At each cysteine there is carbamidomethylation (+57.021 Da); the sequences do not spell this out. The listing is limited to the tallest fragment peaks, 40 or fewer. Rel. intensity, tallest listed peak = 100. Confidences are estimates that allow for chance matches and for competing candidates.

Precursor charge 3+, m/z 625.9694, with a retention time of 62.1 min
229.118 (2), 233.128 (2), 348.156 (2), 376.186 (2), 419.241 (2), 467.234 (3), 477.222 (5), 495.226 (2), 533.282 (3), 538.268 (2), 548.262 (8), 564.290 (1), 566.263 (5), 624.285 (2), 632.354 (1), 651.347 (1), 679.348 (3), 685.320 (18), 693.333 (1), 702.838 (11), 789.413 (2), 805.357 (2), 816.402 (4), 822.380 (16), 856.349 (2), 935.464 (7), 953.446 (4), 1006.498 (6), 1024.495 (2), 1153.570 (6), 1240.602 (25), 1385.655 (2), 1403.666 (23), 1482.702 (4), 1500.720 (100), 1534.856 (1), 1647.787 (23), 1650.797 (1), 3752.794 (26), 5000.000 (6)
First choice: DLFPYSFAIHHAGMNR (0.99)
Modified residues: none
Molecular formula: C86H122N24O22S
Calculated mass: 1874.8886 Da
Share of listed intensity explained: 78%
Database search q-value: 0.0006
Identified fragments:
229.118 2 b2
233.128 2 ?
348.156 2 PYS internal
376.186 2 b3
419.241 2 ?
467.234 3 ?
477.222 5 y4
495.226 2 FPYS internal
533.282 3 ?
538.268 2 ?
548.262 8 y5
564.290 1 ?
566.263 5 PYSFA internal
624.285 2 ?
632.354 1 ?
651.347 1 ?
679.348 3 PYSFAI internal
685.320 18 y6
693.333 1 y12-H2O 2+
702.838 11 ?
789.413 2 ?
805.357 2 y7-NH3
816.402 4 ?
822.380 16 y7
856.349 2 ?
935.464 7 y8
953.446 4 ?
1006.498 6 y9
1024.495 2 ?
1153.570 6 y10
1240.602 25 y11
1385.655 2 y12-H2O
1403.666 23 y12
1482.702 4 y13-H2O
1500.720 100 y13
1534.856 1 ?
1647.787 23 y14
1650.797 1 ?
3752.794 26 ?
5000.000 6 ?

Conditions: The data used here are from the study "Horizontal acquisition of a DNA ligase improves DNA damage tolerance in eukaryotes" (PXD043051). The material is from Adineta vaga. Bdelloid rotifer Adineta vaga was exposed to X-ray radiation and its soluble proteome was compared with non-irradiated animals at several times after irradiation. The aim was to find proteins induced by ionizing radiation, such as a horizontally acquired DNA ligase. Cleaved with trypsin. Recorded on timsTOF Pro.